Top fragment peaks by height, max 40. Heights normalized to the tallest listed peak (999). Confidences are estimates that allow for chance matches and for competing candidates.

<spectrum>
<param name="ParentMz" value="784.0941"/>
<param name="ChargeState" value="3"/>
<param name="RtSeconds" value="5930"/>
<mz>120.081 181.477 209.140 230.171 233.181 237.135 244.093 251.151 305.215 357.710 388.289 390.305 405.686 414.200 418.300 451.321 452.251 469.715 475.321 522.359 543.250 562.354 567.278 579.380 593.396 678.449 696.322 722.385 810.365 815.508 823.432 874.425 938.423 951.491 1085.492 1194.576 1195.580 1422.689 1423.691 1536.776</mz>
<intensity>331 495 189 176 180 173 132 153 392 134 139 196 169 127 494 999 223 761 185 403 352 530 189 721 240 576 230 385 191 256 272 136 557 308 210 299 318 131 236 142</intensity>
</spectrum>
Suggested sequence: [TMTpro]-IGSC[Carbamidomethyl]TQQDVELHVQK[TMTpro] (99%)
Elemental formula: C88[13C]14H170N24[15N]4O32S | Calculated monoisotopic mass: 2349.2608 Da | Mass error: -0.1 ppm | Matched intensity: 54% | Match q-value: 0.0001
Peaks accounted for: HV-CO internal = 209.140, HV internal = 237.135, QD internal = 244.093, LH internal = 251.151, cleaved tag = 305.215, a1 = 390.305, b1 = 418.300, y1 = 451.321, b2 = 475.321, b3 = 562.354, y2 = 579.380, y3 = 678.449, b4 = 722.385, y4 = 815.508, b5 = 823.432, b6 = 951.491, b8 = 1194.576, b8 isotope = 1195.580, b10 = 1422.689

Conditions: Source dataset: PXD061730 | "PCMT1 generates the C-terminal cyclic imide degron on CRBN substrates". The study covers Homo sapiens and Mus musculus. Recorded for this sample: run type: fraction series; material: hippocampus; tmt channels: wild type and Crbn knockout mice (4 each); fraction: 7. Proteins were cut into peptides with trypsin. The instrument was Orbitrap Eclipse, and the fragmentation method was HCD.